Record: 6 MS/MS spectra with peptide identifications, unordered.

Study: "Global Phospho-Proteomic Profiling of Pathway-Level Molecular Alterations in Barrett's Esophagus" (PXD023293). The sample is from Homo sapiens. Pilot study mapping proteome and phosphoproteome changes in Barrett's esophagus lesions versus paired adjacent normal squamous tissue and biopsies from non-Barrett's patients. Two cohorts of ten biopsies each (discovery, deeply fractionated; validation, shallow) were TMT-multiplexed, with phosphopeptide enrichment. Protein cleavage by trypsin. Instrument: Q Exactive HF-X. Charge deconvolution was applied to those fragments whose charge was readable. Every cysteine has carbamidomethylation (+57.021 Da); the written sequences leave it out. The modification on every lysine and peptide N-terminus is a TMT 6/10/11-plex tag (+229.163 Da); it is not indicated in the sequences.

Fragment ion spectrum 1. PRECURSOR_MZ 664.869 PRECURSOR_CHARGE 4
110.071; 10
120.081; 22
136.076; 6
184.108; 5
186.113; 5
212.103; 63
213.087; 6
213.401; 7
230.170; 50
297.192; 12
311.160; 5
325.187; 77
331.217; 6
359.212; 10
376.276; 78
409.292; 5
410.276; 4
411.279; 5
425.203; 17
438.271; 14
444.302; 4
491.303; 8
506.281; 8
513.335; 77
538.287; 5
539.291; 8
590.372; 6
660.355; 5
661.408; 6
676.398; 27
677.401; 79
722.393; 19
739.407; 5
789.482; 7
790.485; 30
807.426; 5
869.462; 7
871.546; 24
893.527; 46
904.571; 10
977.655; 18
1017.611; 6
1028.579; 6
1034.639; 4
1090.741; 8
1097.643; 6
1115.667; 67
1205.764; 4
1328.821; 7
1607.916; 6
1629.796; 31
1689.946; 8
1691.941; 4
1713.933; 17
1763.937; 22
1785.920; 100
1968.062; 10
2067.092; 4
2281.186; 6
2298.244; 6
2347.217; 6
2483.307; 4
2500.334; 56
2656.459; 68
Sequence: EFPGFLENQKDPLAVDK, carrying a sodium ion in place of a proton (+21.982 Da) at an undetermined site, fairly high, 90%
Measured neutral mass: 2655.447 Da
Peak labels:
b11	1785.920
y1	376.276
precursor	2656.459
tag ion	230.170
y6	871.546
immonium F	120.081
b1	359.212
y2	491.303
b2	506.281
y4	661.408
b16	2281.186
y10	1607.916
y16	2298.244
a1	331.217
y3	590.372
b4	660.355
b5	807.426
b14	2067.092

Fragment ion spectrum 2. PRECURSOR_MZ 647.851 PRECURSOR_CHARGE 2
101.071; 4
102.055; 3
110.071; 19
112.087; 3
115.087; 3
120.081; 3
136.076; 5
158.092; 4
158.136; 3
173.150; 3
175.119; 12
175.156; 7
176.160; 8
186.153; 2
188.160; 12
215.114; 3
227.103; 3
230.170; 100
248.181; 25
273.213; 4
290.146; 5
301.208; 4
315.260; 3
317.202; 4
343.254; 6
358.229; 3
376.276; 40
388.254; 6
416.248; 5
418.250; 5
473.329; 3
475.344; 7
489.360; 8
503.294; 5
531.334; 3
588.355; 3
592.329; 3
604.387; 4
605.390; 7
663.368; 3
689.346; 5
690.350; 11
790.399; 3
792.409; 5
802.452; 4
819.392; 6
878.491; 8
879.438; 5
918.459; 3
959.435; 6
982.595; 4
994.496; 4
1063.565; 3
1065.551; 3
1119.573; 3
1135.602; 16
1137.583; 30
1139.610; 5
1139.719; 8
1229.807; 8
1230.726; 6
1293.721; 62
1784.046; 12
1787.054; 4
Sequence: AGFSAESLAGR, fairly high, 90%
Intensity explained: 29%
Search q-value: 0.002
Measured neutral mass: 1293.687 Da
Specificity: one end was not made by the enzyme
Peak labels:
tag ion	230.170
y1	175.119
b6	792.409
b7	879.438
y5	503.294
y10	994.496
y1-NH3	158.092
a1	273.213
b1	301.208
b9	1063.565
b4	592.329
immonium F	120.081
immonium E	102.055
b5	663.368
b2	358.229
immonium R-NH3	112.087
y2-NH3	215.114
y8	790.399

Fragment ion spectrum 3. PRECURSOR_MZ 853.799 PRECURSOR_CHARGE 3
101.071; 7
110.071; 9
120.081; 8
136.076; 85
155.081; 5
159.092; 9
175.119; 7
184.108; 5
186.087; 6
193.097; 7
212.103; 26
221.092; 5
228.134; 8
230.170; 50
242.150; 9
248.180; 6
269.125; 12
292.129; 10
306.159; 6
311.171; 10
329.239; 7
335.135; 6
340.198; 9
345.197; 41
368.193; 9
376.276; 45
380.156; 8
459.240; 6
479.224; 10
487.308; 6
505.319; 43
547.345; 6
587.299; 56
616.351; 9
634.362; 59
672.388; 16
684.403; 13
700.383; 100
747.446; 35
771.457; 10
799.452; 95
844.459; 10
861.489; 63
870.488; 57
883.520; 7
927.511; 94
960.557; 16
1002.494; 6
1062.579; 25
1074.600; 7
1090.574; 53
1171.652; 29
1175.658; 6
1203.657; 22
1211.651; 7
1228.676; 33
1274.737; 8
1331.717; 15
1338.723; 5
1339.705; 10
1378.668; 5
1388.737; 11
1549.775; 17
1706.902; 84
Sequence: N(+0.98)NQLVAGYLQGPNVNLEEK, fairly high, 95%; alternatively NN(+0.98)QLVAGYLQGPNVNLEEK, very low, 5%
Intensity explained: 84%
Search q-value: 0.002
Measured neutral mass: 2558.375 Da
Peak labels (top candidate):
b4	700.383
b5	799.452
b7	927.511
immonium Y	136.076
y5	861.489
y3	634.362
b6	870.488
b3	587.299
b8	1090.574
tag ion	230.170
y1	376.276
y2	505.319
b1	345.197
y4	747.446
y9	1228.676
y8	1171.652
PN internal	212.103
a8	1062.579
b9	1203.657
y6	960.557
a4	672.388
b10	1331.717
GPN internal	269.125
b11	1388.737
a5	771.457
PNV internal	311.171
y5-NH3	844.459
y10-NH3	1339.705
AGY internal	292.129
GPNV internal	368.193
y3-H2O	616.351
QL internal	242.150
NL internal	228.134
immonium Q	101.071
y9-NH3	1211.651
GY-CO internal	193.097
y7	1074.600
b2	459.240
QG internal	186.087
y2-H2O	487.308
a9	1175.658
GP internal	155.081
PN-CO internal	184.108
GY internal	221.092
y10-H2O	1338.723

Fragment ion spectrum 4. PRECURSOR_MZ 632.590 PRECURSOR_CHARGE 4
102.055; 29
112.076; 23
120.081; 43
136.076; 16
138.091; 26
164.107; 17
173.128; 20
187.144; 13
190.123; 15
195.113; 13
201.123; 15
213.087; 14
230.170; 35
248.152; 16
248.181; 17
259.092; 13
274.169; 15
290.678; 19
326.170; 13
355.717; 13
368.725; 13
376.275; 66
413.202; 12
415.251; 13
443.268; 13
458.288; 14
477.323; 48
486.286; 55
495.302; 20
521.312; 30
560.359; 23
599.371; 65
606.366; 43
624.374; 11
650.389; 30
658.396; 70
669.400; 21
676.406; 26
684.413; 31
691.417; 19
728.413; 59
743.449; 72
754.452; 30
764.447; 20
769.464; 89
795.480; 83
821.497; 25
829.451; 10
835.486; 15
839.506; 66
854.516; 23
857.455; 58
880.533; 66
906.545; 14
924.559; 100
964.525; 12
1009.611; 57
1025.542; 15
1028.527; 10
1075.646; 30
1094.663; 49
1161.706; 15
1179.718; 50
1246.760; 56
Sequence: ANALEEVSIETIEAGFM(+15.99)TK, fairly high, 90%
Intensity explained: 29%
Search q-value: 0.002
Measured neutral mass: 2526.331 Da
Specificity: one end was not made by the enzyme
Peak labels:
y1	376.275
b4	599.371
b5	728.413
b6	857.455
b3	486.286
y2	477.323
immonium F	120.081
tag ion	230.170
immonium E	102.055
y3-CH4SO	560.359
y5-CH4SO	764.447
y6-CH4SO	835.486
b8-H2O	1025.542
a3	458.288
b2	415.251
y7-CH4SO	964.525
y7	1028.527

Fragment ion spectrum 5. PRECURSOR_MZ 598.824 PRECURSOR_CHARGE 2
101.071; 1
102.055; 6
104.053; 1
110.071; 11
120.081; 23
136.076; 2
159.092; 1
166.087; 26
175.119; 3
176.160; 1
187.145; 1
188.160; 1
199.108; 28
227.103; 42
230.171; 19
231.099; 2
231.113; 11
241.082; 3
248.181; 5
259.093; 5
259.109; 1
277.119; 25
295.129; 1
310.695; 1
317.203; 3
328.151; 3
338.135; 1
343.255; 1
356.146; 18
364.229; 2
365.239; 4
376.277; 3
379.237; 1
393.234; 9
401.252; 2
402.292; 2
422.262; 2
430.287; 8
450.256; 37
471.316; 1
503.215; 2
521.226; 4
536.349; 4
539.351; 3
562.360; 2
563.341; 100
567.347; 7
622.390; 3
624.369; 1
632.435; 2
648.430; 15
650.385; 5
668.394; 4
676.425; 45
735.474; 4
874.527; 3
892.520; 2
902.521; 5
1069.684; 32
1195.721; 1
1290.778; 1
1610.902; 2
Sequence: YGLIPEEF, high, 99%
Intensity explained: 75%
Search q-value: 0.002
Measured neutral mass: 1195.633 Da
Specificity: one end was not made by the enzyme
Peak labels:
b3	563.341
b4	676.425
PE internal	227.103
b2	450.256
PE-CO internal	199.108
y1	166.087
y2-H2O	277.119
immonium F	120.081
tag ion	230.171
PEE internal	356.146
a4	648.430
b1	393.234
immonium E	102.055
b6	902.521
EE internal	259.093
y4	521.226
a1	365.239
a6	874.527
EE-H2O internal	241.082
y4-H2O	503.215
a2	422.262
immonium Y	136.076
EE-CO internal	231.099
y2	295.129
PEE-H2O internal	338.135

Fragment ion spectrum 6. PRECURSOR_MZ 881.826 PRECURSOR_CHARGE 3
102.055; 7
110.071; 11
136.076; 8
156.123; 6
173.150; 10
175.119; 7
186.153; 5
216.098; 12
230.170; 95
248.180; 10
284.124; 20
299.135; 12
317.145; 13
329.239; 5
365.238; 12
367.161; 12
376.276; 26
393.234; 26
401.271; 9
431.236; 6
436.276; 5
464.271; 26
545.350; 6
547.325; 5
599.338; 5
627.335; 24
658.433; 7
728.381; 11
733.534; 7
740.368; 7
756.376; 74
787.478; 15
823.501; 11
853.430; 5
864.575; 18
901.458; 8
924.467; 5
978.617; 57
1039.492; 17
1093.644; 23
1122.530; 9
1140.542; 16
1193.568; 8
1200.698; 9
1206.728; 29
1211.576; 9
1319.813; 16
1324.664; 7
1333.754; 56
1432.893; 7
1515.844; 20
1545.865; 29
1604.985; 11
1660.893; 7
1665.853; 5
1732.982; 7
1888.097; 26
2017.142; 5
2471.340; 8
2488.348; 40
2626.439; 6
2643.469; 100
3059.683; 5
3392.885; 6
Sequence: YAYEPADTALLLDNMKK, high, 99%
Intensity explained: 67%
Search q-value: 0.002
Measured neutral mass: 2642.456 Da
Specificity: one end was not made by the enzyme
Peak labels:
precursor	2643.469
tag ion	230.170
b4	756.376
y4	978.617
y6	1206.728
y13	1888.097
b1	393.234
b2	464.271
y1	376.276
b3	627.335
y5	1093.644
PAD internal	284.124
y3	864.575
b7	1039.492
y7	1319.813
b8	1140.542
a1	365.238
a4	728.381
y10	1604.985
b9	1211.576
b8-H2O	1122.530
immonium Y	136.076
b9-H2O	1193.568
y2	733.534
immonium E	102.055
y8	1432.893
b10	1324.664
a3	599.338
b5	853.430
y5^2+	547.325
y14	2017.142
a2	436.276
b13	1665.853
b6	924.467